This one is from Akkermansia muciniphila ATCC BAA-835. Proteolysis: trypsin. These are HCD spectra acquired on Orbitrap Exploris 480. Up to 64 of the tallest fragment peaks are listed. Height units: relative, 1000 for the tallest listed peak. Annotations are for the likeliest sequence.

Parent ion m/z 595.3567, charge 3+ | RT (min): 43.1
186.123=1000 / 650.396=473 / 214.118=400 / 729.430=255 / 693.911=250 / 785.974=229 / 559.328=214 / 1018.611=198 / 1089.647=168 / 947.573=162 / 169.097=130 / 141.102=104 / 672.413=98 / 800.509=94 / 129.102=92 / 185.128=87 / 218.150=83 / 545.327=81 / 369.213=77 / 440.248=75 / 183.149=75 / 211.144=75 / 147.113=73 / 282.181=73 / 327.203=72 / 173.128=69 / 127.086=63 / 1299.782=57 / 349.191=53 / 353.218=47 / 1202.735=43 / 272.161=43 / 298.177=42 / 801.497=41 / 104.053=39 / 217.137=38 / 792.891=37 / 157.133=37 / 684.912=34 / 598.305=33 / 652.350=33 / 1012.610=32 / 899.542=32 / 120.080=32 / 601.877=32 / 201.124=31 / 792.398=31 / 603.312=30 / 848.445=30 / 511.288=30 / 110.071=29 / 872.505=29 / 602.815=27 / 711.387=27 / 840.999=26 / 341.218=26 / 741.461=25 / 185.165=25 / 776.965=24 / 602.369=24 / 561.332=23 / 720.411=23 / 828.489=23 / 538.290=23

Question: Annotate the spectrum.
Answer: imm(M) 104.053; imm(F) 120.080; y1-H2O 129.102; y1 147.113; internal IA-CO 157.133; internal PL-CO 183.149; internal IA 185.128; a2 186.123; y2-NH3 201.124; internal PL 211.144; b2 214.118; y2 218.150; internal IAS 272.161; internal PLA 282.181; internal SPL 298.177; b3 327.203; y3 349.191; internal PLAA 353.218; internal IASP 369.213; y10++ 545.327; y5 559.328; y12++ 650.396; y6 672.413; y13-H2O++ 684.912; y13++ 693.911; y14++ 729.430; y15-H2O++ 776.965; y15++ 785.974; y7 800.509; y8 947.573; y9 1018.611; y10 1089.647; y11 1202.735; y12 1299.782

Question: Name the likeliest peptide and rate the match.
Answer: NVIASPLAAFKLPLMAK [secure]

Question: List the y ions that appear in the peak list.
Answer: y1, y2, y3, y5, y6, y7, y8, y9, y10, y11, y12, y13, y14 and y15.

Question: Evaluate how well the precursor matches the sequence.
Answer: The mass error is +3.0 ppm, as the calculated m/z is 595.3549.

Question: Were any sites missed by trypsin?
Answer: The count is 1, after K11.